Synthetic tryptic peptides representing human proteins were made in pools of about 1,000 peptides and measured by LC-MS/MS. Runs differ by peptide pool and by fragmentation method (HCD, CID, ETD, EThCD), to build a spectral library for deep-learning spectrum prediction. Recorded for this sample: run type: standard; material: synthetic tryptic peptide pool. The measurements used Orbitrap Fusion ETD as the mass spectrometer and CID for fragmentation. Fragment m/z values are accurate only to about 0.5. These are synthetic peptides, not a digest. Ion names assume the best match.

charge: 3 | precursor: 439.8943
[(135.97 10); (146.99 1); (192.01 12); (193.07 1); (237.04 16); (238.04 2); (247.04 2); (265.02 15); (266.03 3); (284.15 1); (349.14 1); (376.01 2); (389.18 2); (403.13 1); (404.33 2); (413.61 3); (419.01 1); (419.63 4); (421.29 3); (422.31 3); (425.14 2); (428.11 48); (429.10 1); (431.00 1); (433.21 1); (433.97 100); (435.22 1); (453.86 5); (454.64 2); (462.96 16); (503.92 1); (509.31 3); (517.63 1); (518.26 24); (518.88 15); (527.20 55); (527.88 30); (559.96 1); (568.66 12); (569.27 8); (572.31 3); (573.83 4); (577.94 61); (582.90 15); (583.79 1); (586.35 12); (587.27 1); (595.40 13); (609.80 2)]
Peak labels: immonium Y (135.97), a2 (237.04), b2-H2O (247.04), b2 (265.02), b3-H2O (376.01), y3 (421.29), p-H2O+++ (433.97), y7-H2O++ (453.86), y7++ (462.96), y8++ (527.20), y9-NH3++ or y9-H2O++ (569.27), y9++ (577.94), b9++ (586.35)
Sequence: YTEFRSLHHK 99%
Mods: none
Formula: C60H88N18O16
Mass error: -1.1 ppm
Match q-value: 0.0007
Neutral mass: 1316.661 Da
Order not fixed by the main ion series: F4-L7